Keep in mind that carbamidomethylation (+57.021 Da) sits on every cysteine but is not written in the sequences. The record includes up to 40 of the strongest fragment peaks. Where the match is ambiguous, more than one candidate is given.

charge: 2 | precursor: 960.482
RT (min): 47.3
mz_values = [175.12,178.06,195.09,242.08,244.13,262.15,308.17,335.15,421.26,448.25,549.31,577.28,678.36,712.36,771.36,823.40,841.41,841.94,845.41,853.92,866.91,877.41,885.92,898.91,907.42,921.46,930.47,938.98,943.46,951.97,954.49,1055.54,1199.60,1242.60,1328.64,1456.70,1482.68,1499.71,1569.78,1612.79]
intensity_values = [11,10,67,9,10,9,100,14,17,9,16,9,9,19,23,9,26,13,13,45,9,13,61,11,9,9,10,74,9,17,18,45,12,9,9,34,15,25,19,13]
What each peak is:
175.12  y1
195.09  b2
308.17  b3
335.15  y2
421.26  b4
549.31  b6
577.28  y4
678.36  b7
771.36  y6
951.97  precursor-NH3++
1242.60  y10
1482.68  y13-NH3
1499.71  y13
1612.79  y14
Top candidate: GHLIGAESNVK[+43.0058]GHLECR (75%)

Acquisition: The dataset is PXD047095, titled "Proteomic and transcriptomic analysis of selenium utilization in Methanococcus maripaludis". In terms of species, the sample is from Methanococcus maripaludis. Sample conditions: strain: JJ (DSM 2067); genome: CP026606; material: cells; medium: McSe medium. The protease here was trypsin. Fragmentation was carried out by HCD, with Q Exactive as the instrument.